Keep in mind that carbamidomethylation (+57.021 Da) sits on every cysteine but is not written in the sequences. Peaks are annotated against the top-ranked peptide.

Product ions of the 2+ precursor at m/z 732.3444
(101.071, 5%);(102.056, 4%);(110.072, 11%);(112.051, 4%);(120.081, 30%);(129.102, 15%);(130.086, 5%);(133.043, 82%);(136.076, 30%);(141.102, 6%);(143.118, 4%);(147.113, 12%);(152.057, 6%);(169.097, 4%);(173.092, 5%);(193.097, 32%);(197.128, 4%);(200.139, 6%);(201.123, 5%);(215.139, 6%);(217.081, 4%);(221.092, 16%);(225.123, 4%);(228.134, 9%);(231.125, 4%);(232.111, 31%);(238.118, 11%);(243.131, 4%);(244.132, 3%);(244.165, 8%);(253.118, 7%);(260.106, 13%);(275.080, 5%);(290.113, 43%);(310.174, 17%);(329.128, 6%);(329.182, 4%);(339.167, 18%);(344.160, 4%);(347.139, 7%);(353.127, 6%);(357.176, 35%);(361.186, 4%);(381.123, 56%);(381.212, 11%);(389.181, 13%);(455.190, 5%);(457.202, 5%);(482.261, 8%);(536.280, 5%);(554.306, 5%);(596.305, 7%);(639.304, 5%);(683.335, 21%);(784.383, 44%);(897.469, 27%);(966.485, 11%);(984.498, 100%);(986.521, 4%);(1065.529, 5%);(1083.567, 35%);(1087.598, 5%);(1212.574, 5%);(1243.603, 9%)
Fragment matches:
  129.10 y(1)-H2O
  130.09 y(1)-NH3
  133.04 C(cam) immonium
  136.08 Y immonium
  147.11 y(1)
  173.09 TA internal
  193.10 a(2)
  197.13 LT-H2O internal
  201.12 SL internal
  215.14 LT internal
  221.09 b(2)
  232.11 CV-CO internal
  260.11 CV internal
  310.17 y(2)
  329.13 CVS-H2O internal
  347.14 CVS internal
  353.13 a(3)
  381.12 b(3)
  381.21 y(3)
  482.26 y(4)
  596.31 y(5)
  683.34 y(6)
  784.38 y(7)
  897.47 y(8)
  966.49 y(9)-H2O
  984.50 y(9)
  1083.57 y(10)
  1243.60 y(11)
Best match: GYCVSLTSNTAYK
Chance of being right: 99%
Theoretical neutral mass: 1462.6762 Da
Precursor error: -1.4 ppm
Explained intensity: 67%
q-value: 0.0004
Protein: Lithostathine-2 (Reg2, Q08731)
Position in protein: 142-154
Precursor neutral mass: 1462.674 Da
Residues the ladder does not order: G1-Y2

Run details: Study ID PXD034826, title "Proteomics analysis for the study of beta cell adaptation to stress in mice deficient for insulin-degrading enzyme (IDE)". Source organism: Mus musculus. Experimental condition: strain: NOD; material: pancreatic islets. Proteolytic enzyme: trypsin. The instrument used was timsTOF. Peaks come from MaxQuant's processed lists, in which most multiply charged fragments are given as 1+.